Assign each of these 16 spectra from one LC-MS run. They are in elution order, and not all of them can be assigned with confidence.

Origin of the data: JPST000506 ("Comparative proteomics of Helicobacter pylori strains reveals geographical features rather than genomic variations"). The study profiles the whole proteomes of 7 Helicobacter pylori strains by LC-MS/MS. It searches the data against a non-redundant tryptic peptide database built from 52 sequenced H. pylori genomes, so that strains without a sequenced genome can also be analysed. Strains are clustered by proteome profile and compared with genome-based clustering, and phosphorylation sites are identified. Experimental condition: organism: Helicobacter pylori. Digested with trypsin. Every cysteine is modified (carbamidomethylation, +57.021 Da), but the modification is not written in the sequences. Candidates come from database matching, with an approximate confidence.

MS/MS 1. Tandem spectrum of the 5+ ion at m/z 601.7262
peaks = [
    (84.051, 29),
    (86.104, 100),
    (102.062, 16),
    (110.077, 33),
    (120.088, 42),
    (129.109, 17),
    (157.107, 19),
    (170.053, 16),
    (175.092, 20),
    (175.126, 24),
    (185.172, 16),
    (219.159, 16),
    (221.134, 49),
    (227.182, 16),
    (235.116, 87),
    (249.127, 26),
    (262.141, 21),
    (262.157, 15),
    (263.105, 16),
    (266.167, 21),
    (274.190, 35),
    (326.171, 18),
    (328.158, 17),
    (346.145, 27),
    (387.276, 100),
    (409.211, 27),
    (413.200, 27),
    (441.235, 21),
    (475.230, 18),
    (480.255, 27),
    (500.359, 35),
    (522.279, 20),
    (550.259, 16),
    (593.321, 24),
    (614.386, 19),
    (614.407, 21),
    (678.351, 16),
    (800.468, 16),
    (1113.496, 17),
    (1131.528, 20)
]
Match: SPLDHKPFEEYLHSQIAVIGENILVR, 90%
Calculated monoisotopic mass: 3003.5818 Da | Share of listed intensity explained: 24% | Cleavages seen: 8 of 25 | Source protein: Elongation factor Ts (tsf, A0AAW9KUZ9) | Location: 116-141 | Protein's organism: Helicobacter pylori
Identified fragments: 274.190 [y2] | 387.276 [y3] | 413.200 [b4] | 500.359 [y4] | 550.259 [b5] | 614.407 [y5] | 678.351 [b6] | 800.468 [y7]

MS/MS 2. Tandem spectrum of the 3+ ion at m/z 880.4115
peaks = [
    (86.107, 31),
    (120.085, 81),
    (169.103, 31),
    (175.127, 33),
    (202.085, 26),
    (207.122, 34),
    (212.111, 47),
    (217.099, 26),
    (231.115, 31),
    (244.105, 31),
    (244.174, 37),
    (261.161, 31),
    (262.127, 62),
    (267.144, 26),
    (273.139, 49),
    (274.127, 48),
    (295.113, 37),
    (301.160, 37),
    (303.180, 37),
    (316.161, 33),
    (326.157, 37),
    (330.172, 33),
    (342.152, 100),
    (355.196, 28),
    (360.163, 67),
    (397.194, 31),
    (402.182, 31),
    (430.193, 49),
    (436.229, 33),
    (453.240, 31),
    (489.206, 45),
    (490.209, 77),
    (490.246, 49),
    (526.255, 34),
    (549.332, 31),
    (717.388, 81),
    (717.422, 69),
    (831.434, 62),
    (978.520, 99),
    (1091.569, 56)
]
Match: GSQNFM[Oxidation]FGYGAGTDVLFNPAIFNR, 60%
Identified fragments: 436.229 [y3] | 831.434 [y7] | 978.520 [y8]

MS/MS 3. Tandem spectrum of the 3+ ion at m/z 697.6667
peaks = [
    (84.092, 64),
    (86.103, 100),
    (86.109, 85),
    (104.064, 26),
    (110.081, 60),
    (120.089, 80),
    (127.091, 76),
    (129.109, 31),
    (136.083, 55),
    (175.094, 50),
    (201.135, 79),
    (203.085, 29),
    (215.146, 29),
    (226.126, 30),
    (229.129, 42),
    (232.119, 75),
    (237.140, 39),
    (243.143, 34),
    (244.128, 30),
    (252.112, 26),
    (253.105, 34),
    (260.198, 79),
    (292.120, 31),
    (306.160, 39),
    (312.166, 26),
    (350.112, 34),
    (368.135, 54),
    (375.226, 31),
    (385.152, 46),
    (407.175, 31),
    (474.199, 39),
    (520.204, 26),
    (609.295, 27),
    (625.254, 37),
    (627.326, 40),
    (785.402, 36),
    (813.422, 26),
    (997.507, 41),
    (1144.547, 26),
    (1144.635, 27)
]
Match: AMGDAELCVFLASVHDDLK, 60%
Identified fragments: 203.085 [b2] | 260.198 [y2] | 375.226 [y3] | 609.295 [y5-H2O] | 813.422 [y7]

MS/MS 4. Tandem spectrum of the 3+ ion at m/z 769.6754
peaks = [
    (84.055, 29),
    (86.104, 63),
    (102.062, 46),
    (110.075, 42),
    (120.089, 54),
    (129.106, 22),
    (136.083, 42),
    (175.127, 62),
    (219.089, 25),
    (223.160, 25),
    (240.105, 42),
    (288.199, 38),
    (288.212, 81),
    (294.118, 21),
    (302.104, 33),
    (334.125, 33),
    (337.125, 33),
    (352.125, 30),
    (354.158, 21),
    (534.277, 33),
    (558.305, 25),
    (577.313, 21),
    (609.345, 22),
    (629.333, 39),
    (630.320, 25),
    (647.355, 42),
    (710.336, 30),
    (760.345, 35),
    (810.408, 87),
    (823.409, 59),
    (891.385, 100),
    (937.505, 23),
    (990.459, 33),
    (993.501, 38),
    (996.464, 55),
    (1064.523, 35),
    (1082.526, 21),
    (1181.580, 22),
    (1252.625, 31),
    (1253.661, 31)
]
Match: GFM[Oxidation]ADVTESLEDGEYLMDIR, 90%
Calculated monoisotopic mass: 2306.0083 Da | Share of listed intensity explained: 25% | Cleavages seen: 6 of 19
Identified fragments: 288.199 [y2] | 334.125 [b3-H2O] | 352.125 [b3] | 534.277 [y4] | 629.333 [y5-H2O] | 630.320 [y5-NH3] | 647.355 [y5] | 810.408 [y6] | 996.464 [y8]

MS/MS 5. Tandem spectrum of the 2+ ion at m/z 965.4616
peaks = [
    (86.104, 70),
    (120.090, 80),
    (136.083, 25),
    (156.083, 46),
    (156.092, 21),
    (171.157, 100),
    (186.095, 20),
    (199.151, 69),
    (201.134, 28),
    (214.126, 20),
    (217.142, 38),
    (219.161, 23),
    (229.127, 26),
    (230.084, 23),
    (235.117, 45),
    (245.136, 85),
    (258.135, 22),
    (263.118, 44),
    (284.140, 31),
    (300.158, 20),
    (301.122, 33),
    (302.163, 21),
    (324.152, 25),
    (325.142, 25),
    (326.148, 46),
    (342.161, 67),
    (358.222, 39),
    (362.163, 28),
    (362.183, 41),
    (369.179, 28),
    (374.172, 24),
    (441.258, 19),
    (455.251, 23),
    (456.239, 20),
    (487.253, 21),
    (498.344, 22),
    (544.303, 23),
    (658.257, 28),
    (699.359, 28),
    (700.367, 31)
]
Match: VVFDLNDAEVEPFLWH, 60%
Identified fragments: 342.161 [y2] | 699.359 [y5]

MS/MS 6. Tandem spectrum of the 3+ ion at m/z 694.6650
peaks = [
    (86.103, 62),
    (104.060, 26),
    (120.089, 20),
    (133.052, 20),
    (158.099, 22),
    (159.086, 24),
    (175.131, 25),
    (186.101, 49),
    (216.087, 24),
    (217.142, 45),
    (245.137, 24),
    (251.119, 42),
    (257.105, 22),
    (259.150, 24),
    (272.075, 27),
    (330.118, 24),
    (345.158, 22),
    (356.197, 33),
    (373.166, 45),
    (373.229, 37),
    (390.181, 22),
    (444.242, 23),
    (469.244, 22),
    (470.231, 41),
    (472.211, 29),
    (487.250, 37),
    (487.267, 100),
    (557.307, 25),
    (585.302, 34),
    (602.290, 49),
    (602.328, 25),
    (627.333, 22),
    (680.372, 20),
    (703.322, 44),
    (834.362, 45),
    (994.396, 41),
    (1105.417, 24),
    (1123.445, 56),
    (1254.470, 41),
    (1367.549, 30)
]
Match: ANFGVLIIMECMTDNPTR, 99%
Calculated monoisotopic mass: 2080.9744 Da | Share of listed intensity explained: 42% | Cleavages seen: 9 of 17 | Source protein: Probable transcriptional regulatory protein HP_0162 (HP_0162, O24970) | Location: 87-104 | Protein's organism: Helicobacter pylori
Identified fragments: 356.197 [y3-NH3] | 390.181 [b4] | 469.244 [y4-H2O] | 470.231 [y4-NH3] | 472.211 [b5-NH3] | 487.267 [y4] | 585.302 [b6-NH3] | 602.290 [y5] | 602.328 [b6] | 834.362 [y7] | 994.396 [y8] | 1123.445 [y9] | 1254.470 [y10] | 1367.549 [y11]

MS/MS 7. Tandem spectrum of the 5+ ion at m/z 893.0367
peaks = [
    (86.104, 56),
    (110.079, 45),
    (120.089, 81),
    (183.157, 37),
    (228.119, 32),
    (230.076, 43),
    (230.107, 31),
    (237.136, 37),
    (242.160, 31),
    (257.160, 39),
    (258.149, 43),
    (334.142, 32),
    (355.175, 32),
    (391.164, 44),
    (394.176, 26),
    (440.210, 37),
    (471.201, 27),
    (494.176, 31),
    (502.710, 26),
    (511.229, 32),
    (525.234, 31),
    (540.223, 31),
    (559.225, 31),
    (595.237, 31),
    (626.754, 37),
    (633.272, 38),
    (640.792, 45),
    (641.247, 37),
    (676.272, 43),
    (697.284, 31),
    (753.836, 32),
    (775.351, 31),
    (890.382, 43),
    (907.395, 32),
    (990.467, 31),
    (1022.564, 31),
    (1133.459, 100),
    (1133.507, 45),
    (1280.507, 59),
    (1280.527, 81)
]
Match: TDNHAHVDNEFLILQVNDAVFPIGSYTHSFGLETYIQQK, 60%
Identified fragments: 257.160 [y2-H2O] | 258.149 [y2-NH3] | 502.710 [b9^2] | 676.272 [b6] | 775.351 [b7] | 890.382 [b8] | 1022.564 [y8] | 1133.459 [b10] | 1280.527 [b11]

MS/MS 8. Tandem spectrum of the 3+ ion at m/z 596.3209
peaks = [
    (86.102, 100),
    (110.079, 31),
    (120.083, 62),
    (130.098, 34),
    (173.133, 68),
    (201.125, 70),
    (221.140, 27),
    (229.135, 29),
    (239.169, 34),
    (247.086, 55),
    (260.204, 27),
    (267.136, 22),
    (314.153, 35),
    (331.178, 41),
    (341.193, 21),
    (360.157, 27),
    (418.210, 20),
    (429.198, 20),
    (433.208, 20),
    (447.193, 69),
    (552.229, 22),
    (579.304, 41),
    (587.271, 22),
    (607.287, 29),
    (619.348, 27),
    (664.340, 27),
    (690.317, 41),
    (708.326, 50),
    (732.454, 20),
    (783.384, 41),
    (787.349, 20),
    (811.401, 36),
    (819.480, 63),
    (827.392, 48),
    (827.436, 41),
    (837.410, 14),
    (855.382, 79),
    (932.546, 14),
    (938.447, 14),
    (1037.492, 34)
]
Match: SSRFETFISIMDILK, 90%
Calculated monoisotopic mass: 1785.9335 Da | Share of listed intensity explained: 31% | Cleavages seen: 6 of 14 | Source protein: Biopolymer transport protein ExbD (exbD, O25898) | Location: 101-115 | Protein's organism: Helicobacter pylori
Identified fragments: 120.083 [imm(F)] | 331.178 [b3] | 360.157 [internal-IMD] | 447.193 [internal-SIMD] | 607.287 [b5] | 619.348 [y5] | 690.317 [b6-H2O] | 708.326 [b6] | 819.480 [y7] | 932.546 [y8] | 1037.492 [b9-H2O]

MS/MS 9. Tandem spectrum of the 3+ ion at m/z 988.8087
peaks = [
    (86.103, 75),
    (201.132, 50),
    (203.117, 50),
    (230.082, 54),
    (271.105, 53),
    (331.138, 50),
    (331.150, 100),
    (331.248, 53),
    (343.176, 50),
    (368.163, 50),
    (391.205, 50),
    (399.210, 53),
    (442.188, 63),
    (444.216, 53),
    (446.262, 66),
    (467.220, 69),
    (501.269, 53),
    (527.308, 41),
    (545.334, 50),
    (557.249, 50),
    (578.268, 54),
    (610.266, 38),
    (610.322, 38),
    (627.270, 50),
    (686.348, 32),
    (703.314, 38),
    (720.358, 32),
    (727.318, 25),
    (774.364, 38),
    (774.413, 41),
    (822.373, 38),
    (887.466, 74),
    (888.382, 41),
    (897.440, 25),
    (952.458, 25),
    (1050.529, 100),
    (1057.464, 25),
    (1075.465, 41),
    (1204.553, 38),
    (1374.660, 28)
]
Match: TTTFYMICGLLEPSGGSVYLNDVDLAK, 60%
Identified fragments: 446.262 [y4] | 545.334 [y5] | 610.322 [y11-NH3^2] | 727.318 [b6-H2O] | 774.413 [y7] | 887.466 [y8] | 1050.529 [y9] | 1057.464 [b9-H2O] | 1075.465 [b9]

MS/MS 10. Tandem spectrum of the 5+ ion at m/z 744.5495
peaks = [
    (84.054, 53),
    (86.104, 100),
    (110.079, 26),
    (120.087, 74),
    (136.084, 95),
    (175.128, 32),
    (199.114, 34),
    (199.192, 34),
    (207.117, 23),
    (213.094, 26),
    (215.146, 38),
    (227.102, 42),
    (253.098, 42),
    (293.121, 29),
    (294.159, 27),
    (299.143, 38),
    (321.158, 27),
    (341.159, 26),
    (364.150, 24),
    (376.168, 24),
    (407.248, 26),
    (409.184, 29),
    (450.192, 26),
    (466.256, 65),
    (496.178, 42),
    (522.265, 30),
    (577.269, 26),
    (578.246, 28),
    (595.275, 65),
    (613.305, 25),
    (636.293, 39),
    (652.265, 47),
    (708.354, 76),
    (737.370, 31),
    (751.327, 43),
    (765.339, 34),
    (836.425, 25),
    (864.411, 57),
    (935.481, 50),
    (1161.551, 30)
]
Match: IGVHDNEVFQTLYYEAMM[Oxidation]TGQNPENLIEQYR, 30%; IGVHDNEVFQTLYYEAM[Oxidation]MTGQNPENLIEQYR, 30%
The doubt is over which residue is modified.
Identified fragments for the leading candidate: 321.158 [y2-NH3] | 522.265 [b5] | 577.269 [y4-H2O] | 578.246 [y4-NH3] | 595.275 [y4] | 636.293 [b6] | 708.354 [y5] | 765.339 [b7] | 864.411 [b8] | 935.481 [y7] | 1161.551 [y9]

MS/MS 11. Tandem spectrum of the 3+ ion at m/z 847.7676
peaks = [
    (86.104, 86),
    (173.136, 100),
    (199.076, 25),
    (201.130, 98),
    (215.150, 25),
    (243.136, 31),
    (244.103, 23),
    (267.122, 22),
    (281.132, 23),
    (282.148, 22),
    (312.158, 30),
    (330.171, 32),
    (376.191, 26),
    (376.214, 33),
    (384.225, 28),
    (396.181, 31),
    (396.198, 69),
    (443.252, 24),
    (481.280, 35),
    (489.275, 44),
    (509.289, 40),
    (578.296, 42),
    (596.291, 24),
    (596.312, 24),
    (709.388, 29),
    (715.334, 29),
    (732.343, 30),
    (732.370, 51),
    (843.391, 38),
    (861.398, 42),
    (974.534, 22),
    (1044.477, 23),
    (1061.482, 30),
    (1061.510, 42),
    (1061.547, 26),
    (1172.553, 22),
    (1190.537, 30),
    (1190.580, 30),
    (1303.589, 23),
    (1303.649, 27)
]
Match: SLLESPPSNISLLESLENEISNR, 90%
Calculated monoisotopic mass: 2540.2970 Da | Share of listed intensity explained: 28% | Cleavages seen: 8 of 22
Identified fragments: 376.191 [y3] | 443.252 [b4] | 489.275 [y4] | 715.334 [y6-NH3] | 732.370 [y6] | 843.391 [y7-H2O] | 861.398 [y7] | 1044.477 [y9-NH3] | 1061.510 [y9] | 1172.553 [y10-H2O] | 1190.580 [y10] | 1303.649 [y11]

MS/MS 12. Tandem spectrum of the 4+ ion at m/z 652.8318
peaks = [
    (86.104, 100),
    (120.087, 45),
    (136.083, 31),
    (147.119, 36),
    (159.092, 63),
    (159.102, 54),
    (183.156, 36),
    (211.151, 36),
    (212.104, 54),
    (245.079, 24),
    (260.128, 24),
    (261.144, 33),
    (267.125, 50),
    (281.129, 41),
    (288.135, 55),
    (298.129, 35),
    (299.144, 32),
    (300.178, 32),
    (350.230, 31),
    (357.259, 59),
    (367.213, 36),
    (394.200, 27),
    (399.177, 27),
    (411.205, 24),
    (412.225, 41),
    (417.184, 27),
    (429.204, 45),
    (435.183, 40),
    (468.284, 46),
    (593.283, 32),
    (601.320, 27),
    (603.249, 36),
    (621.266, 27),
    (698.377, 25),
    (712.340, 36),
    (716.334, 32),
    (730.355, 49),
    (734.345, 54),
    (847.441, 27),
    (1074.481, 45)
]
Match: FGTEWIILPNSLYGTWEDEPIK, 80%; FGTEWIILPNSLYGTWEDEPLK, 10%
These differ only by I and L, which have the same mass.
Identified fragments for the leading candidate: 159.092 [imm(W)] | 288.135 [b3-H2O] | 417.184 [b4-H2O] | 435.183 [b4] | 468.284 [y4-H2O] | 601.320 [y5] | 603.249 [b5-H2O] | 621.266 [b5] | 712.340 [y6-H2O] | 716.334 [b6-H2O] | 730.355 [y6] | 734.345 [b6] | 847.441 [b7]

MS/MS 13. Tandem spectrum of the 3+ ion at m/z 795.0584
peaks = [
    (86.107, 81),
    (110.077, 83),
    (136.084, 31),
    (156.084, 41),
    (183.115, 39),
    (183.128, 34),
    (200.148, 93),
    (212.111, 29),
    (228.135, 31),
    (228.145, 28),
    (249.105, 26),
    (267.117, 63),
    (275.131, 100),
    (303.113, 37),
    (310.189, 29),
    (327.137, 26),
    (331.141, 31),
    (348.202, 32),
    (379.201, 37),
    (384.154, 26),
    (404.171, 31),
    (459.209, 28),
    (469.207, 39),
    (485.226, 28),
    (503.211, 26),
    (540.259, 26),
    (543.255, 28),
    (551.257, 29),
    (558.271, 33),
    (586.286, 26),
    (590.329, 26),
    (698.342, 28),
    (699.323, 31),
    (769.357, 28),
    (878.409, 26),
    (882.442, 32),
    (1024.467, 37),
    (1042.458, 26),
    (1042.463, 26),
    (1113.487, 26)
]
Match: YASYQRGLNKFLASWGYACK, 40%
Identified fragments: 769.357 [b6]

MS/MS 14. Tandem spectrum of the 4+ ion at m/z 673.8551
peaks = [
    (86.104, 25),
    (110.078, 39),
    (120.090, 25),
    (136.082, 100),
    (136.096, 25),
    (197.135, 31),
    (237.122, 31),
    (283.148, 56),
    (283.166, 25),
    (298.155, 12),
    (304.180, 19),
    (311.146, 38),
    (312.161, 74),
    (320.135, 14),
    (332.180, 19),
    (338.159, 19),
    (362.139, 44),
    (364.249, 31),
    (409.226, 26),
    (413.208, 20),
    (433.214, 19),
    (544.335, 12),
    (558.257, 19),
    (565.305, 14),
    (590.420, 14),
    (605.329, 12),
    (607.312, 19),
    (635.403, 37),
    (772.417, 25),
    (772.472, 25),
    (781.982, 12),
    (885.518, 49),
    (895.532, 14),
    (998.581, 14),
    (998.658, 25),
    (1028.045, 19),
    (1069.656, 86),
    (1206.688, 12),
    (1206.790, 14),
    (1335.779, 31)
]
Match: YFMPVDTYIGGIEHAILHLLYAR, 90%
Calculated monoisotopic mass: 2691.3883 Da | Share of listed intensity explained: 25% | Cleavages seen: 6 of 22 | Source protein: Leucine--tRNA ligase (leuS, P56457) | Location: 517-539 | Protein's organism: Helicobacter pylori
Identified fragments: 283.148 [a2] | 409.226 [y3] | 885.518 [y7] | 1028.045 [y18^2] | 1069.656 [y9] | 1206.688 [y10] | 1335.779 [y11]

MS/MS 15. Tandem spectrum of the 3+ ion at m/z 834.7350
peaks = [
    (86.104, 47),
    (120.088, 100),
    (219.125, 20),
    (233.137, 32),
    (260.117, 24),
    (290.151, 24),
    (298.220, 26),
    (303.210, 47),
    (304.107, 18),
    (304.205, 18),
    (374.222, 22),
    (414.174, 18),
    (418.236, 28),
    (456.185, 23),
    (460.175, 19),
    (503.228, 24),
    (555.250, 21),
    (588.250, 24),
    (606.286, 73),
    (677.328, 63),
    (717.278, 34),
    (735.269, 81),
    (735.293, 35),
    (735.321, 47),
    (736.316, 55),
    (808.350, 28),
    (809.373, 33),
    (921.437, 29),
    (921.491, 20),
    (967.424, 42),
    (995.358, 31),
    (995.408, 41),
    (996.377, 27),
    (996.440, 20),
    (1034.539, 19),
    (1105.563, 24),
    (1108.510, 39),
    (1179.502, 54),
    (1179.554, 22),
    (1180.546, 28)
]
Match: FPDSSSNPYLAFAAILMAGMDGVK, 90%
Calculated monoisotopic mass: 2501.1971 Da | Share of listed intensity explained: 31% | Cleavages seen: 10 of 23 | Source protein: Glutamine synthetase (glnA, P94845) | Location: 370-393 | Protein's organism: Helicobacter pylori
Identified fragments: 290.151 [internal-AFA] | 418.236 [y4] | 606.286 [y6] | 677.328 [y7] | 717.278 [b7-H2O] | 735.293 [b7] | 921.437 [y9] | 995.408 [b9] | 1034.539 [y10] | 1105.563 [y11] | 1108.510 [b10] | 1179.554 [b11]

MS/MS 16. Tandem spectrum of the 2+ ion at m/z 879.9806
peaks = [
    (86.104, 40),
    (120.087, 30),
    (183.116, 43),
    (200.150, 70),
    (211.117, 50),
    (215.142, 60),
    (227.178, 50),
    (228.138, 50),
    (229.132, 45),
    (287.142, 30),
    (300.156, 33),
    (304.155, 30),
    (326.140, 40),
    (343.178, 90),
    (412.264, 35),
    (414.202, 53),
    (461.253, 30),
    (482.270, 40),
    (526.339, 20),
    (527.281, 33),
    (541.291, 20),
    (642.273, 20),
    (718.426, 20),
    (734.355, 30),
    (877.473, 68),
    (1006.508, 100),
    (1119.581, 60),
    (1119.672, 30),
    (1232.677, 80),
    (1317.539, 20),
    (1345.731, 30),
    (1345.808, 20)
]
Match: NLDALLLEALEFLER, 90%
Calculated monoisotopic mass: 1757.9564 Da | Share of listed intensity explained: 33% | Cleavages seen: 5 of 14 | Source protein: Uncharacterized protein HP_1429 (HP_1429, O25971) | Location: 284-298 | Protein's organism: Helicobacter pylori
Identified fragments: 228.138 [b2] | 300.156 [internal-LDA] | 326.140 [b3-NH3] | 414.202 [b4] | 527.281 [b5] | 877.473 [y7] | 1006.508 [y8] | 1232.677 [y10]